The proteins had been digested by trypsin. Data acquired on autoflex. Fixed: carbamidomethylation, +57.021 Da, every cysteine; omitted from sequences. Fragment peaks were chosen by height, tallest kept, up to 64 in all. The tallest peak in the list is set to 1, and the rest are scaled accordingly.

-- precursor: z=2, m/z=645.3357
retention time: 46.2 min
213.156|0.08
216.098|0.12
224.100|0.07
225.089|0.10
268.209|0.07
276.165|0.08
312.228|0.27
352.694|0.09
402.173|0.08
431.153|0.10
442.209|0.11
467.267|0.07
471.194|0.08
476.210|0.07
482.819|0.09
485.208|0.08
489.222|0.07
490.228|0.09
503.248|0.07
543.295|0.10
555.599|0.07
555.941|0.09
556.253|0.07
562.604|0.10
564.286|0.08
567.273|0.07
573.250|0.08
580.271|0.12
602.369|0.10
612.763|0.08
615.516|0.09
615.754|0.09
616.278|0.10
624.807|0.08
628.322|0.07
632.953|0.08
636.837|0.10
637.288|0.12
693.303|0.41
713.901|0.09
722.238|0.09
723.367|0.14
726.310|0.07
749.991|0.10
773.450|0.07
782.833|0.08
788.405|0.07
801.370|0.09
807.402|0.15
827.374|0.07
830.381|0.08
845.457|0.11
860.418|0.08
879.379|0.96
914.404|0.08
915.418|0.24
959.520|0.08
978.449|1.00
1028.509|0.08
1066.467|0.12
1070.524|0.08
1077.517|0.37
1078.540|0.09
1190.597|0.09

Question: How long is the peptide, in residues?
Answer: Residues: 11.

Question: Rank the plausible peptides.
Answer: VLVVWDETSNK
Assignment confidence: 99%

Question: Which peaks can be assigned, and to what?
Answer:
y6 693.303
y7 +W 879.379
y8 +V 978.449
y9 +V 1077.517
y10 +L 1190.597
b2 +VL 213.156
b3 +V 312.228
internal WDE 431.153

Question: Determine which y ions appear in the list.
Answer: y6, y7, y8, y9 and y10.

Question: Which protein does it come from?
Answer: SH3 domain-binding protein 2 (SH3BP2, P78314), residues 497 to 507.

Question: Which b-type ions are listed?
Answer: b2 and b3.